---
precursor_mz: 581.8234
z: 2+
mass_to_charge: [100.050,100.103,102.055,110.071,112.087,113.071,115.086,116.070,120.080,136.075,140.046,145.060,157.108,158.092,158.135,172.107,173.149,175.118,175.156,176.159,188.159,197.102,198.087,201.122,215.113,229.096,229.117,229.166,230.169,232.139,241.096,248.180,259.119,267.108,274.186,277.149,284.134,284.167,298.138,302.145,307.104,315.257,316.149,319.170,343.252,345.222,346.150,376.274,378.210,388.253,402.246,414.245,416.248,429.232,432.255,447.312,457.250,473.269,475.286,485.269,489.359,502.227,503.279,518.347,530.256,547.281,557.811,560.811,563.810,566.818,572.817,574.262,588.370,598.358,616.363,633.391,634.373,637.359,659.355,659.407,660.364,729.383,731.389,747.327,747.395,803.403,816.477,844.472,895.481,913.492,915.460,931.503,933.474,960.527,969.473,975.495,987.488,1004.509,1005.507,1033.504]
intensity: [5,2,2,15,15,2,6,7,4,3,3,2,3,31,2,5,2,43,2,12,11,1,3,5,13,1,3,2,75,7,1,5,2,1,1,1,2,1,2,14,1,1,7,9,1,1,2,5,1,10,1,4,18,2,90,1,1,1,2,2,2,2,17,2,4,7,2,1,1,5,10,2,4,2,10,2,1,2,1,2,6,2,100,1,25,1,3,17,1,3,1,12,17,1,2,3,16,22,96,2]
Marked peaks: y1 175.118 | y2 232.139 | y3 319.170 | y4 432.255 | y5 547.281 | y6 660.364 | y7 747.395 | b1 416.248 | b2 503.279 | b3 616.363 | b4 731.389 | b5 844.472 | b6 931.503 | y1-H2O 157.108 | y1-NH3 158.092 | y2-NH3 215.113 | y3-NH3 302.145 | y4-H2O 414.245 | y5-NH3 530.256 | y7-H2O 729.383 | b2-H2O 485.269 | b3-H2O 598.358 | b6-H2O 913.492 | a1 388.253 | a2 475.286 | a3 588.370 | a5 816.477 | p-H2O 2+ 572.817 | internal-SG 145.060 | internal-SL 201.122 | internal-LD 229.117 | internal-SLD-H2O 298.138 | internal-SLD 316.149 | internal-SLDL 429.232 | imm(R-NH3) 112.087 | cleaved tag 230.169
Best hit: [+229.1629]-WSLDLSGR
Posterior probability: 0.99
Modifications: a TMT 6/10/11-plex tag on the N-terminus
Calculated mass: 1161.6345 Da
Precursor error: -1.9 ppm
Matched intensity: 65%
Protein match: ER membrane protein complex subunit 4 (NEMVEDRAFT_v1g200413, A7RQ29)
Location: 14-21
Residues whose order the peaks leave open: none

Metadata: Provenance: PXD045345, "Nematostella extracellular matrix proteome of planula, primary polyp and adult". Species: Nematostella vectensis. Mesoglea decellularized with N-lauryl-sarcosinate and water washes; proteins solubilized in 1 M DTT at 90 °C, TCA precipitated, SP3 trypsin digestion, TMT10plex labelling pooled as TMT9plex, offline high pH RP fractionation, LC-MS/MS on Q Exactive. Experimental condition: material: decellularized mesoglea (extracellular matrix). Proteins were cut into peptides with trypsin. The data come from Q Exactive.